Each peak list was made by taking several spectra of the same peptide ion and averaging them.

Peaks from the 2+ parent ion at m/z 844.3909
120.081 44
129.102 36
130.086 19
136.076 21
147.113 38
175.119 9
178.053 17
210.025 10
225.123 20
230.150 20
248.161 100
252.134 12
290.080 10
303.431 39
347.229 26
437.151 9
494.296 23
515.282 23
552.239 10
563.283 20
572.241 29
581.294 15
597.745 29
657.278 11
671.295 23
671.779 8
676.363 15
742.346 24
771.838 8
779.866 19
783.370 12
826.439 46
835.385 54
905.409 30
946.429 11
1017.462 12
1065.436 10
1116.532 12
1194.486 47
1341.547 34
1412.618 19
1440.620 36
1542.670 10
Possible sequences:
  EGRNDVAYC(+57.02)EFVTK, 99%
Mods: carbamidomethylation on C9 | Calculated monoisotopic mass: 1686.7672 Da | Matched intensity: 71% | Cleavages seen: 10 of 13 | Order taken from the database: G2-D5
Annotated peaks:
ion	m/z
Imm-F	120.081
y(1)-H2O	129.102
y(1)-NH3	130.086
Imm-Y	136.076
y(1)	147.113
y(2)-H2O	230.150
y(2)	248.161
C(+57.02)E internal	290.080
y(3)	347.229
C(+57.02)EF internal	437.151
y(4)	494.296
b(5)	572.241
b(10)^2	597.745
b(7)	742.346
y(13)^2	779.866
y(6)	783.370
prec-H2O^2	835.385
b(8)	905.409
y(7)	946.429
y(8)	1017.462
b(9)	1065.436
y(9)	1116.532
b(10)	1194.486
b(11)	1341.547
a(12)	1412.618
b(12)	1440.620

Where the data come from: The sample analysed here came from Escherichia coli. Note that fragmentation was by HCD.